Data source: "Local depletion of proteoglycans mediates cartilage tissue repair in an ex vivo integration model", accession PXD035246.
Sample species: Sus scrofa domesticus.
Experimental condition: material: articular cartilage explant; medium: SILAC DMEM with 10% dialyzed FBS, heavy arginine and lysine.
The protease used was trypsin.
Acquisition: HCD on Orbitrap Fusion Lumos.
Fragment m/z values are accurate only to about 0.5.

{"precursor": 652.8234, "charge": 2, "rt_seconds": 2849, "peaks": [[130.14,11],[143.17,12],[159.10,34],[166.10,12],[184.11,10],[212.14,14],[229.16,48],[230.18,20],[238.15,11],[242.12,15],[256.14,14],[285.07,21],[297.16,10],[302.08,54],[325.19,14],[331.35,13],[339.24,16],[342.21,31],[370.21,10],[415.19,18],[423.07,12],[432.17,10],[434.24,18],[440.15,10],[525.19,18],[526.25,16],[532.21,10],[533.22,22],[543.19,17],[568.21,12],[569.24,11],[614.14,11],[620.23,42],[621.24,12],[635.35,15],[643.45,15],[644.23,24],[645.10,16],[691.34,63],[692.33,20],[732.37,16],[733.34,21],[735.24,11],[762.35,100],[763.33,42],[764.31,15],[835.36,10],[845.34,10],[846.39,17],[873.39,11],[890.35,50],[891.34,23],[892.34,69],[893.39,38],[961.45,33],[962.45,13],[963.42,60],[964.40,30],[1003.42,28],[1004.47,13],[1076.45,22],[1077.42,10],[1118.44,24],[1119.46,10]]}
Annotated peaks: 434.24 [y3 +VC[+57.0215]R] | 533.22 [y4 +V] | 620.23 [y5 +S] | 691.34 [y6 +A] | 762.35 [y7 +A] | 890.35 [y8 +Q] | 1003.42 [y9 +L] | 1118.44 [y10 +D] | 302.08 [b2 +WD] | 415.19 [b3 +L] | 543.19 [b4 +Q] | 614.14 [b5 +A] | 873.39 [y8-NH3] | 525.19 [b4-H2O] | 621.24 [y5 isotope] | 692.33 [y6 isotope] | 763.33 [y7 isotope] | 891.34 [y8 isotope] | 1004.47 [y9 isotope] | 1119.46 [y10 isotope]
Call: WDLQAASVVC[+57.0215]R
How sure: very strong, 99%
Modifications: carbamidomethylation on C10
Chemical formula: C56H89N17O17S
Precursor error: -1.6 ppm
Measured neutral mass: 1303.632 Da